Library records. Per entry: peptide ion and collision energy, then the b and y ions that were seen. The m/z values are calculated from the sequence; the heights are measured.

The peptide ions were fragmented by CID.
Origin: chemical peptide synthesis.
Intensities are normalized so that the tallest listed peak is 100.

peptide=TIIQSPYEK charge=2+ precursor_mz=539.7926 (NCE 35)
215.139   29 = b2
268.639   1 = y4++
276.155   1 = y2
312.155   1 = y5++
328.223   10 = b3
376.185   1 = y6++
432.727   58 = y7++
439.219   2 = y3
456.282   9 = b4
489.269   2 = y8++
536.271   1 = y4
543.314   1 = b5
623.304   39 = y5
640.366   1 = b6
751.362   35 = y6
803.430   1 = b7
864.446   100 = y7
932.472   4 = b8
977.530   1 = y8

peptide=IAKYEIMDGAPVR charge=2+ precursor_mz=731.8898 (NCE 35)
274.187   3 = y2
313.223   5 = b3
371.240   17 = y3
373.187   1 = y7++
425.231   1 = b7++
429.729   1 = y8++
442.277   6 = y4
476.287   23 = b4
494.250   1 = y9++
499.299   61 = y5
511.255   1 = b9++
595.300   1 = b11++
605.329   16 = b5
614.326   24 = y6
639.829   100 = y11++
675.348   27 = y12++
718.413   15 = b6
745.366   43 = y7
849.454   14 = b7
858.450   37 = y8
964.481   30 = b8
987.493   58 = y9
1021.502   4 = b9
1092.539   18 = b10
1150.556   70 = y10
1189.592   1 = b11
1278.651   4 = y11
1288.661   4 = b12
1349.688   1 = y12

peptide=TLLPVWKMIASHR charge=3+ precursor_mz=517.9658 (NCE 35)
156.593   1 = y2++
175.119   1 = y1
200.109   1 = y3++
215.139   15 = b2
235.627   1 = y4++
292.169   1 = y5++
312.178   1 = y2
328.223   6 = b3
357.689   1 = y6++
399.210   3 = y3
419.763   1 = b7++
421.737   1 = y7++
425.276   1 = b4
470.247   7 = y4
485.283   3 = b8++
524.344   1 = b5
541.825   1 = b9++
564.311   2 = y9++
577.344   2 = b10++
583.331   2 = y5
612.837   100 = y10++
620.860   1 = b11++
669.379   92 = y11++
689.389   1 = b12++
710.424   1 = b6
714.372   1 = y6
725.921   3 = y12++
838.519   1 = b7
842.466   1 = y7
969.559   1 = b8
1028.546   1 = y8
1082.643   1 = b9
1153.680   1 = b10
1224.667   1 = y10
1240.712   1 = b11

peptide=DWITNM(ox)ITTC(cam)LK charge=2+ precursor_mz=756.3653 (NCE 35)
260.197   7 = y2
302.114   38 = b2
368.207   5 = y6++
415.198   19 = b3
420.228   26 = y3
516.245   16 = b4
521.275   44 = y4
549.270   13 = y9++
605.812   50 = y10++
622.323   50 = y5
630.288   15 = b5
698.852   40 = y11++
735.407   100 = y6